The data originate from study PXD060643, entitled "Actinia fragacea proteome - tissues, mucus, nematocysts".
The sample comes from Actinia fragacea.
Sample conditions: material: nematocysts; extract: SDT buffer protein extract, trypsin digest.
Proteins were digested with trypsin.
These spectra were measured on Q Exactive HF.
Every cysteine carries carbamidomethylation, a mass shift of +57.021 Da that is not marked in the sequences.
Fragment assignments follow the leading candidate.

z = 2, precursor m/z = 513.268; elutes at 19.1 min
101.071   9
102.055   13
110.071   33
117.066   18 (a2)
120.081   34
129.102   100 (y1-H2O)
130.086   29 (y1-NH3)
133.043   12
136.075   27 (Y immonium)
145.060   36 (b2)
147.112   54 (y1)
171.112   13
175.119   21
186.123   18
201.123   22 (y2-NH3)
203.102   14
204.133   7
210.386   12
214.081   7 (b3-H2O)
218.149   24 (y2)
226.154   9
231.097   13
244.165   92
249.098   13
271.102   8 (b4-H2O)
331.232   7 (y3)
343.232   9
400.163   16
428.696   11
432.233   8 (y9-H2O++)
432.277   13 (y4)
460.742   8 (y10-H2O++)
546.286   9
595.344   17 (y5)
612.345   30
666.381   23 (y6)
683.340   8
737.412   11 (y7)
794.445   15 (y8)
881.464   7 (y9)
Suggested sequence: SGSGAAYTIAK (0.99)
Modified residues: none
Elemental formula: C44H72N12O16
Calculated mass: 1024.5189 Da
Backbone bonds with an ion: 9 of 10
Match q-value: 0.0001
Source protein: FERM, ARHGEF and pleckstrin domain-containing protein 1-like (LOC116291639, A0A6P8HFU6)
Residues: 687-697
Order not shown by the fragments: S1-G2